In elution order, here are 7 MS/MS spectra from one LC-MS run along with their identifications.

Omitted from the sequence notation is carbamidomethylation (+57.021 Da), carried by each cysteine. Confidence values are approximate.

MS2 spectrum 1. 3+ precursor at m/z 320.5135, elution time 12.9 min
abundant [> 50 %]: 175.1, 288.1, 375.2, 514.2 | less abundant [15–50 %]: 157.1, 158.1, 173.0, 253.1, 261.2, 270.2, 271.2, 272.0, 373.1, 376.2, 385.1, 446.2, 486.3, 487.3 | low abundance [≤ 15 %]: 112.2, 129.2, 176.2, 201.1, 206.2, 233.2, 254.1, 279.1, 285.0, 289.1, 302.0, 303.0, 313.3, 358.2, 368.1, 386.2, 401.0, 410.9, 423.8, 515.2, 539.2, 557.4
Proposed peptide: LRDEASLR
Probability: 99%
Runners-up: none
Elemental formula: C39H70N14O14
Protein: 3-mercaptopyruvate sulfurtransferase (sseA, A0A2N9ARF7)
Neutral mass: 958.519 Da
Peak annotations:
y3: 375.2
y1: 175.1
b4: 514.2
y2: 288.1
b2-NH3: 253.1
b3: 385.1
b2: 270.2
y1-NH3: 158.1
y3 isotope: 376.2
y4: 446.2
y1-H2O: 157.1
b4 isotope: 515.2
y7 2+: 423.8
b3 isotope: 386.2
b3-NH3: 368.1
y3-NH3: 358.2

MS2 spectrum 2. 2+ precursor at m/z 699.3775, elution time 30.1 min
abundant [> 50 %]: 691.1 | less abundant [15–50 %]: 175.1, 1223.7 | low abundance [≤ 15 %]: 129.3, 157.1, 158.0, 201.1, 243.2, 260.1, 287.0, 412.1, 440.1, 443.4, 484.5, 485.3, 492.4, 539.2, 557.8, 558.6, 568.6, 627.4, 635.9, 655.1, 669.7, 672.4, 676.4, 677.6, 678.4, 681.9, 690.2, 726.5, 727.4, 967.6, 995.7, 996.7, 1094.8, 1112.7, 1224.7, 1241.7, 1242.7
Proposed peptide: RENLNVPATVER
Probability: 99%
Runners-up: none
Elemental formula: C58H100N20O20
Protein: Large ribosomal subunit protein uL2 (rplB, A9W4Q4)
Neutral mass: 1396.740 Da
Peak annotations:
y1: 175.1
b11: 1223.7
b6: 726.5
y11: 1241.7
y6: 672.4
b5: 627.4
b9: 995.7
y10: 1112.7
y11 isotope: 1242.7
a1: 129.3
a9: 967.6
a4: 485.3
y8 2+: 443.4
b9 isotope: 996.7

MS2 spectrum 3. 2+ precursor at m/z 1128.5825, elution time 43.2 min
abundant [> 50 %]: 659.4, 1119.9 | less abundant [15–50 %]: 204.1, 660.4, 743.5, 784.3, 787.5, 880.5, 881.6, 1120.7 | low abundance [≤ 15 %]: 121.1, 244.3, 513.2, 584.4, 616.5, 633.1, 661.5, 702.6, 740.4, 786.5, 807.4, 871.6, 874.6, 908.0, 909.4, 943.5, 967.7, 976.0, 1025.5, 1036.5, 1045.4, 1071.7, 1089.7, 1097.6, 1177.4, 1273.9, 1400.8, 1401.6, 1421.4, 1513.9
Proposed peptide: QIERTDLSQPAVGSAQAESIR
Probability: 90%
Runners-up: none
Elemental formula: C93H158N30O35
Neutral mass: 2255.150 Da
Peak annotations:
p-H2O 2+: 1119.9
b6: 743.5
b8: 943.5
b9: 1071.7
y12-H2O 2+: 584.4
y14: 1400.8
y15: 1513.9

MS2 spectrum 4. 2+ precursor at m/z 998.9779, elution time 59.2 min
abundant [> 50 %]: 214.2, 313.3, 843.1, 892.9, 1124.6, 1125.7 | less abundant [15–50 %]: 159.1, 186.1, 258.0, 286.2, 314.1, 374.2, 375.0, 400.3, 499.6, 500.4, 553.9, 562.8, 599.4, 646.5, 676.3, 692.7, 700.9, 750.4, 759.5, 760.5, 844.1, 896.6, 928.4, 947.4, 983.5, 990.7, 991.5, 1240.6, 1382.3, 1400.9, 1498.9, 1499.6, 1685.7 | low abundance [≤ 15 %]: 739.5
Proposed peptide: NVVWVCDPMHGNTIAAGR
Probability: 90%
Runners-up: none
Elemental formula: C85H133N27O25S2
Neutral mass: 1995.941 Da
Peak annotations:
y11: 1124.6
y15 2+: 843.1
b2: 214.2
y16 2+: 892.9
b3: 313.3
y4: 374.2
y8: 759.5
y11 2+: 562.8
y11-H2O 2+: 553.9
a2: 186.1
y9: 896.6
y3-NH3: 286.2
y14: 1498.9
imm. W: 159.1

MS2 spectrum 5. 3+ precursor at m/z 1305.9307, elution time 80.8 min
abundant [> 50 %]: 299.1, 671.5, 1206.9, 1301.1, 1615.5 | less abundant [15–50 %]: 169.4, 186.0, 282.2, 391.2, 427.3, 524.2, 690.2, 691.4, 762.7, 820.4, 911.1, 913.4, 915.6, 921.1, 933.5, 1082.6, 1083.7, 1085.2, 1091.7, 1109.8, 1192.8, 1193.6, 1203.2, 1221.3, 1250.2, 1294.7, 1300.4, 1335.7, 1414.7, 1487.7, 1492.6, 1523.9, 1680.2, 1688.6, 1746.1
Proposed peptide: QGIQNFSADEADEVAGKDPDYSSADLSTAIEQGDFPK
Probability: 90%
Runners-up: none
Elemental formula: C167H251N43O66
Neutral mass: 3914.770 Da
Peak annotations:
b3: 299.1
y23 2+: 1206.9
y7: 820.4
y5 2+ or b3-NH3: 282.2
y32 2+: 1688.6
p-H2O 3+: 1300.4
y11: 1192.8
y8: 933.5
y11 isotope: 1193.6
y6: 691.4
b4: 427.3
b29 2+: 1492.6
b2: 186.0
y3: 391.2
b14-NH3: 1487.7

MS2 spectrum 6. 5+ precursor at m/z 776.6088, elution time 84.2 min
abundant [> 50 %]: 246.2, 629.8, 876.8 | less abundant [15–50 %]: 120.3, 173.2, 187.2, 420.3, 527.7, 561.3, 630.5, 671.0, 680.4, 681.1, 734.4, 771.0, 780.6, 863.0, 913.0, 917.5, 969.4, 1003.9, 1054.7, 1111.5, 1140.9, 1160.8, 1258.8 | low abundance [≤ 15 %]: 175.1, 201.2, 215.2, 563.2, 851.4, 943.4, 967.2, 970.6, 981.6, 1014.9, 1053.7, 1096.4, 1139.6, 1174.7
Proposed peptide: LTFVNGHLVASLSDLDRVPEGVTVTPLNEAMGKGDAR
Probability: 90%
Runners-up: none
Elemental formula: C168H276N48O55S
Neutral mass: 3878.008 Da
Peak annotations:
y12 2+: 629.8
y2: 246.2
y25 3+: 876.8
y9-NH3: 917.5
y20 3+: 681.1
y13 2+: 680.4
y12: 1258.8
a2: 187.2
y15 2+: 780.6
imm. F: 120.3
b21 2+: 1111.5
b18 2+: 969.4
y7: 734.4
b22 2+: 1160.8
b11: 1139.6
y28 3+: 967.2
y27 3+: 943.4
y1: 175.1
b2: 215.2
b9: 981.6

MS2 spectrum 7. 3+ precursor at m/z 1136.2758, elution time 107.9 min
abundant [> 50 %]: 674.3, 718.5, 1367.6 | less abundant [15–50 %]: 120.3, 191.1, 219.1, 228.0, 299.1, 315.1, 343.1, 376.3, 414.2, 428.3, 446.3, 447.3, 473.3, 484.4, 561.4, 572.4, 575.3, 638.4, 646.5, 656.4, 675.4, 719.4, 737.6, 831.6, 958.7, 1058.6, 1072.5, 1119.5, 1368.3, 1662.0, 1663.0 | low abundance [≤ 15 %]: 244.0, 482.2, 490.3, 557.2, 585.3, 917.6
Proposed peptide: AFLDAGVPGDALALVYGDPAEISGYLIPHPVIR
Probability: 90%
Runners-up: none
Elemental formula: C159H244N38O45
Neutral mass: 3405.806 Da
Peak annotations:
y26 2+: 1367.6
y6: 718.5
b7: 674.3
b2: 219.1
y6 isotope: 719.4
b6: 575.3
a2: 191.1
y4: 484.4
imm. F: 120.3
b7-H2O: 656.4
b7 isotope: 675.4
b3-NH3: 315.1
b4: 447.3
y15: 1662.0
y15 isotope: 1663.0
y7 or y15 2+: 831.6
y17 2+: 917.6
b6-H2O: 557.2
a5: 490.3

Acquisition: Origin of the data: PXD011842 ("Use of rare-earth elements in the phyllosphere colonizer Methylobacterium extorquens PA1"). This one is from Methylorubrum extorquens PA1. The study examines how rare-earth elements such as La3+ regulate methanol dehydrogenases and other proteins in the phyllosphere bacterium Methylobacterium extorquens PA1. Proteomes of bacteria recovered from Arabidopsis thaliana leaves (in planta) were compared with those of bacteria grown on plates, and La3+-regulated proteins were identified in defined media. Experimental condition: strain: PA1; material: bacterial cells. The proteins were cleaved with trypsin. Spectra were acquired by HCD fragmentation; the instrument was Orbitrap Fusion. Expect fragment mass errors of up to 0.5 m/z.